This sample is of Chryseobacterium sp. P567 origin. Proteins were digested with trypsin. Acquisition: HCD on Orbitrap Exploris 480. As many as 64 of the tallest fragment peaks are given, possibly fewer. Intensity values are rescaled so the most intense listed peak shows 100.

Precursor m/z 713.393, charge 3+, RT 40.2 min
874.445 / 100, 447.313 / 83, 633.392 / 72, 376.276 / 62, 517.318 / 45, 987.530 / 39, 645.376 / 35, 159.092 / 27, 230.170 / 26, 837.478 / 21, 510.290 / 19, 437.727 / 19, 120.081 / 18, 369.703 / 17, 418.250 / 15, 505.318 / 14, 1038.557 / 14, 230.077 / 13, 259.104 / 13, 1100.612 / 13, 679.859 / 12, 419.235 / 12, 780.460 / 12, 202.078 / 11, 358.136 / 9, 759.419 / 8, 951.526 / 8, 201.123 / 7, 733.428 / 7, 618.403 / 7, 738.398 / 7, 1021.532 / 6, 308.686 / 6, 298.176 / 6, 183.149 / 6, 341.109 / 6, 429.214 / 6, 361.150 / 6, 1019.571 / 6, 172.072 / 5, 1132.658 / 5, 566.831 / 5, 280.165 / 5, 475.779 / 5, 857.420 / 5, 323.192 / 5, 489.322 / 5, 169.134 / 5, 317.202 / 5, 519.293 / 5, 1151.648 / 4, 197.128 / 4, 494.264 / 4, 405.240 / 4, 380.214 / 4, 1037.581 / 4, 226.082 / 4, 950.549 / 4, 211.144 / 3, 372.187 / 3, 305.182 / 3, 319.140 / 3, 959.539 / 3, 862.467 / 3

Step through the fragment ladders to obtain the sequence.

Since the precursor at m/z 713.393 has charge 3+, its neutral mass is 2137.157 Da.

From a start of water plus a proton (19.018), the y ions read from the C-terminal end:
y1 376.276: +357.258 = K(+229.16)
y2 447.313: +71.037 = A
y3 633.392: +186.079 = W
y4 780.460: +147.068 = F
y5 837.478: +57.018 = G
y6 951.526: +114.048 = N
y7 1038.557: +87.031 = S
y8 1151.648: +113.091 = L/I
Beyond the last y ion, up to the whole peptide (MH+): 986.52 = a stretch of undetermined residues

b ladder from the N-terminus, baseline proton = 1.007:
b1 317.202: +316.195 = S with the terminal +229.16
b2 418.250: +101.048 = T
b3 517.318: +99.068 = V
b4 645.376: +128.058 = Q
b5 759.419: +114.043 = N
b6 874.445: +115.026 = D
b7 987.530: +113.085 = L/I
b8 1100.612: +113.082 = L/I

The matching sequence is (+229.16)-STVQNDLLSNGFWAK(+229.16), which has a calculated mass of 2137.157 Da. Note that the steps do not separate L from I.

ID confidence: 0.99
Marked peaks:
m/z 874.445: b6
m/z 447.313: y2
m/z 633.392: y3
m/z 376.276: y1
m/z 517.318: b3
m/z 987.530: b7
m/z 645.376: b4
m/z 159.092: W immonium
m/z 230.170: intact tag
m/z 837.478: y5
m/z 120.081: F immonium
m/z 418.250: b2
m/z 1038.557: y7
m/z 230.077: int ND
m/z 259.104: int SNG
m/z 1100.612: b8
m/z 780.460: y4
m/z 358.136: int QND
m/z 759.419: b5
m/z 951.526: y6
m/z 201.123: int TV
m/z 738.398: y11-H2O(2+)
m/z 1021.532: y7-NH3
m/z 308.686: y3-NH3(2+)
m/z 172.072: int NG
m/z 857.420: b6-NH3
m/z 489.322: a3
m/z 317.202: b1
m/z 1151.648: y8
m/z 372.187: int LSNG
m/z 319.140: int NGF
m/z 959.539: a7